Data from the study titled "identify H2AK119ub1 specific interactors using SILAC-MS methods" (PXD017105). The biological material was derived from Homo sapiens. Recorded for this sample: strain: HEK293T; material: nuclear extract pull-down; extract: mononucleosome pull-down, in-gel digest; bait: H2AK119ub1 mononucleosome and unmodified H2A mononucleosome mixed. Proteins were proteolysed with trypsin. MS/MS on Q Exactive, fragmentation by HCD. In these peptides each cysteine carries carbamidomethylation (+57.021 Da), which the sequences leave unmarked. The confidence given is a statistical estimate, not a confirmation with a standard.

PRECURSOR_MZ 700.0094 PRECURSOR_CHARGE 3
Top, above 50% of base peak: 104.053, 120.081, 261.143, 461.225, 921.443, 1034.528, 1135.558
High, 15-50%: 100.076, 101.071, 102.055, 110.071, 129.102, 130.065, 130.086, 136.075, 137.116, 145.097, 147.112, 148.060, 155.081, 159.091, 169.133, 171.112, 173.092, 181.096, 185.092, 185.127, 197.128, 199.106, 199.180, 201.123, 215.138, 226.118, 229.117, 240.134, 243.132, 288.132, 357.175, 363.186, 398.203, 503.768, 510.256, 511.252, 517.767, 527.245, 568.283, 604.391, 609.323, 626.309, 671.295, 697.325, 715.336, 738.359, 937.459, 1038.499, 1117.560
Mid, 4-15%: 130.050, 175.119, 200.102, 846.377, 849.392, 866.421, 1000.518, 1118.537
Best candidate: ATATTTWMVPTAQEVFSEK (high)
Modifications: none; Chemical formula: C93H144N22O31S; Monoisotopic mass: 2097.0089 Da; Intensity explained: 59%; Species: Homo sapiens
Peak annotations:
- y1, 147.112
- y3, 363.186
- y4, 510.256
- y5, 609.323
- y6, 738.359
- y7, 866.421
- y8, 937.459
- y9, 1038.499
- y10, 1135.558
- y10++, 568.283
- b2, 173.092
- y1-H2O, 129.102
- y1-NH3, 130.086
- y7-NH3, 849.392
- y10-NH3, 1118.537
- b2-H2O, 155.081
- b3-H2O, 226.118
- b7-H2O, 715.336
- b8-H2O, 846.377
- a2, 145.097
- VP-CO internal, 169.133
- PT-CO internal, 171.112
- PT-H2O internal, 181.096
- VP internal, 197.128
- PT internal, 199.106
- AQ internal, 200.102
- EV-CO internal, 201.123
- EV internal, 229.117
- TW internal, 288.132
- QEV internal, 357.175
- PTAQ internal, 398.203
- PTAQE internal, 527.245
- PTAQEV internal, 626.309
- imm. Q, 101.071
- imm. E, 102.055
- imm. M, 104.053
- imm. F, 120.081
- imm. W, 159.091